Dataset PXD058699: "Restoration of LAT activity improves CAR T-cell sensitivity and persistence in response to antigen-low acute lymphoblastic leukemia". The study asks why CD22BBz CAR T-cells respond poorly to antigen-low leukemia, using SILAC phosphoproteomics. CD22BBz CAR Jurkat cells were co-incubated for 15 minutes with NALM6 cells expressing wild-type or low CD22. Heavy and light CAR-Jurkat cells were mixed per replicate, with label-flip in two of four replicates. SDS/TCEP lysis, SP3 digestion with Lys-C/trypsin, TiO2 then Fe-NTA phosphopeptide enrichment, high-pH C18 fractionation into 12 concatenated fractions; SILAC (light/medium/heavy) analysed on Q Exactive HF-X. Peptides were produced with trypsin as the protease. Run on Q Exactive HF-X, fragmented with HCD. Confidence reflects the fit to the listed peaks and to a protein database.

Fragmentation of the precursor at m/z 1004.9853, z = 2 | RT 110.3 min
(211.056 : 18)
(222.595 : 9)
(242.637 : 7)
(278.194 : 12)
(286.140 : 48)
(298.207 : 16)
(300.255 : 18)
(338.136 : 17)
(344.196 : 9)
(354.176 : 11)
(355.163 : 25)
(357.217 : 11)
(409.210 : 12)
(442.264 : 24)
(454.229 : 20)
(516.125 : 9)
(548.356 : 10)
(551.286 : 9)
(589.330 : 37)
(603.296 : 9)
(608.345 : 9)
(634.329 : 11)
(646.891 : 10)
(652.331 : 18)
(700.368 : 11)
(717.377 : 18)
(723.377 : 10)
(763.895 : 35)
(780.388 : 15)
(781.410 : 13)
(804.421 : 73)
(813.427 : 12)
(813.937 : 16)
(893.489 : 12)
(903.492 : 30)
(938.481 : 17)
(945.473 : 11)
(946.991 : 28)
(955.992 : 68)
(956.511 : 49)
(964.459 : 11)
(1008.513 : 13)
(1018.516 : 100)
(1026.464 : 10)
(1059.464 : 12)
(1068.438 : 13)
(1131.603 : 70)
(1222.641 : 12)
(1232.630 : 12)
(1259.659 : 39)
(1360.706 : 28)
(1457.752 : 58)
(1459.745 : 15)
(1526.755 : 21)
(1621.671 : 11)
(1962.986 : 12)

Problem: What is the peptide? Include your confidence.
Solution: {"LGDVS[+79.9663]PTQIDVSQFGSFK[+4.0251]": "high"}

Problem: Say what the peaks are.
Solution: {"1018.52": "y9", "804.42": "y7", "1131.60": "y10", "955.99": "precursor-H3PO4^2", "1457.75": "y13", "286.14": "b3", "1259.66": "y11", "589.33": "y5", "763.90": "y14-H3PO4^2", "903.49": "y8", "1360.71": "y12", "442.26": "y4", "1526.76": "b15-H3PO4", "454.23": "b5-H3PO4", "652.33": "b7-H3PO4", "298.21": "y2", "780.39": "b8-H3PO4", "813.43": "y15-H3PO4^2", "700.37": "y6-NH3", "551.29": "b6-H3PO4"}

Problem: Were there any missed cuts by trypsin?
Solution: No missed cleavages.

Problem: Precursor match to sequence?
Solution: The error is +3.4 ppm, given a calculated m/z of 1004.9819.